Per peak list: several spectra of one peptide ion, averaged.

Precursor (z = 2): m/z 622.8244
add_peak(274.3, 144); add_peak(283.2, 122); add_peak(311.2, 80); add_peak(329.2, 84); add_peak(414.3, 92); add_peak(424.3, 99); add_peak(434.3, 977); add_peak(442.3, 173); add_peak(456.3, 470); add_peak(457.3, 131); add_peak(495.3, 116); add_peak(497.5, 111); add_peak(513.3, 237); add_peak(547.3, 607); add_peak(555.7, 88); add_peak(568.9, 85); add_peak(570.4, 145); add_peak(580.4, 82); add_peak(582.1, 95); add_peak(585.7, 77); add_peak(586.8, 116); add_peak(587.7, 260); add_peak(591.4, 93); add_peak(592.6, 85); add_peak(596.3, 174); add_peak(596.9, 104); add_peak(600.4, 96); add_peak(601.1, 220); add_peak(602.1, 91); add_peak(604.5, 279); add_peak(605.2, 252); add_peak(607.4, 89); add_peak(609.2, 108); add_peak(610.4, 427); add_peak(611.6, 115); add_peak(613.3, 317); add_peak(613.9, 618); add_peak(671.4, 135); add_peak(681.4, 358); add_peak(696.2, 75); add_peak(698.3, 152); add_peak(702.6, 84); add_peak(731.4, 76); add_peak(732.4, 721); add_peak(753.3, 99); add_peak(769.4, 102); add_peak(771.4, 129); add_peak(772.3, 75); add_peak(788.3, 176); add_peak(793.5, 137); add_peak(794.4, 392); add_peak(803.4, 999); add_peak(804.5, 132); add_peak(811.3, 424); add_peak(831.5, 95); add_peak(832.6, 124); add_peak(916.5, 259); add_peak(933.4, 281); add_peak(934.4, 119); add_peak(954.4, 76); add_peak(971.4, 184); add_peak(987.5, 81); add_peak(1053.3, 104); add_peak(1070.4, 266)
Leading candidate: AGEALANALC(cam)VR
Probability correct: 99%
Modifications: carbamidomethylation on C10
Monoisotopic mass: 1243.6343 Da
Explained intensity: 52%
Cleavages seen: 7 of 11
From protein: Uncharacterized membrane protein C6F6.13c (SPAC607.08c, Q9US10)
Protein positions: 373-384
Taxon: Schizosaccharomyces pombe
Order taken from the database: A1-E3, N7-A8, V11-R12
Peak labels:
y2: 274.3
b4-H2O: 311.2
b4: 329.2
a5: 414.3
b5-H2O: 424.3
y3: 434.3
b5: 442.3
b6-H2O: 495.3
b6: 513.3
y4: 547.3
y5-H2O: 600.4
b7-H2O: 609.2
precursor-H2O++: 613.9
b8: 698.3
y6: 732.4
b9-H2O: 793.5
b9-NH3: 794.4
y7: 803.4
y7 iso1: 804.5
b9: 811.3
y8: 916.5
b10-NH3: 954.4
b10: 971.4
y9: 987.5

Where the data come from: The analysed material came from Schizosaccharomyces pombe. Fragmented using CID. MS2 resolution: low (0.5 m/z tolerance).